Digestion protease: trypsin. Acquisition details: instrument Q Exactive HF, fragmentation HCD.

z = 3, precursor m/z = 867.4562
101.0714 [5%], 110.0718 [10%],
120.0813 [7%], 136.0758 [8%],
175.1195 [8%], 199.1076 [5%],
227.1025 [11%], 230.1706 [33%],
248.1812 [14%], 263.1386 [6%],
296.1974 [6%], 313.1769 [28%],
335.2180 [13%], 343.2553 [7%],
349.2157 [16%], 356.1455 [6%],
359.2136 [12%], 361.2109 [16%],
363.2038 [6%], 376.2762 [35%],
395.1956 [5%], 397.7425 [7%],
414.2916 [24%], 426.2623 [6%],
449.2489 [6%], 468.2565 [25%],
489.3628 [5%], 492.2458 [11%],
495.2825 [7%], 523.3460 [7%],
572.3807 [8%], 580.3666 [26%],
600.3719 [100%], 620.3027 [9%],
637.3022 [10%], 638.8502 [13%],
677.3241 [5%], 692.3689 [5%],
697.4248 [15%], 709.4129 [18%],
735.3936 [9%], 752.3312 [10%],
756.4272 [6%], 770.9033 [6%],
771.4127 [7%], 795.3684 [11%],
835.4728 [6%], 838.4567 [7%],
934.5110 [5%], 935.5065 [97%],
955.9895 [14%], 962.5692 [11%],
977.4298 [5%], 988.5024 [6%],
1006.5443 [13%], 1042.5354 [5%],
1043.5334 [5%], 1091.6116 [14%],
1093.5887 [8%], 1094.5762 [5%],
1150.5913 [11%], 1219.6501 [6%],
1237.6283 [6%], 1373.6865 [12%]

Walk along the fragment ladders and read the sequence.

Precursor neutral mass is 2599.347 Da (m/z 867.4562, charge state 3+).

y fragments, read from the C-terminus, starting with one water and one proton (19.018):
y1 376.2762: +357.2584 = K(+229.16)
y2 523.3460: +147.0698 = F
y3 580.3666: +57.0206 = G
y4 709.4129: +129.0463 = E
y5 838.4567: +129.0438 = E
y6 935.5065: +97.0498 = P
y7 1006.5443: +71.0378 = A
y9 1150.5913: +144.0470 = maybe G + S; order not shown
y10 1237.6283: +87.0370 = S
The whole peptide (MH+) lies 1362.73 above the last y ion, matching a stretch of undetermined residues

b ions: N-terminus first, starting mass one proton (1.007):
b1 343.2553: +342.2480 = L/I with the terminal +229.16
b2 414.2916: +71.0363 = A
b3 600.3719: +186.0803 = W
b4 697.4248: +97.0529 = P
b? 962.5692: +265.1444 = a stretch of undetermined residues
b? 1091.6116: +129.0424 = E

Across the two ladders, b 1091.6116 to the complement of y 1237.6283: 272.12 = a stretch of undetermined residues

These steps get as far as (tmt)-LAWP<265.1444>E<272.12>S<144.0470>APEEGFK(tmt), leaving the gaps open. Leu and Ile weigh the same, so both are written L.

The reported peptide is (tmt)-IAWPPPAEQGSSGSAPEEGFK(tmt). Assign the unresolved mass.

265.1444 = PPA (calculated 265.143)
272.12 = QGS (calculated 272.112)
144.0470 = GS (calculated 144.053)
Peptide mass: 2599.332 Da (calculated).

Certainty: high, 99%
Peaks accounted for:
  600.3719 b3
  935.5065 y6
  376.2762 y1
  230.1706 tag ion
  580.3666 y3
  468.2565 y6++
  414.2916 b2
  709.4129 y4
  697.4248 b4
  1091.6116 b8
  1006.5443 y7
  492.2458 int. PPPAE
  1150.5913 y9
  227.1025 int. PE
  962.5692 b7
  620.3027 int. PPPAEQ
  572.3807 a3
  838.4567 y5
  343.2553 b1
  523.3460 y2
  120.0813 imm. F
  363.2038 int. PPPA
  356.1455 int. PEE
  1237.6283 y10
  199.1076 int. PE-CO
  101.0714 imm. Q
  395.1956 int. PPAE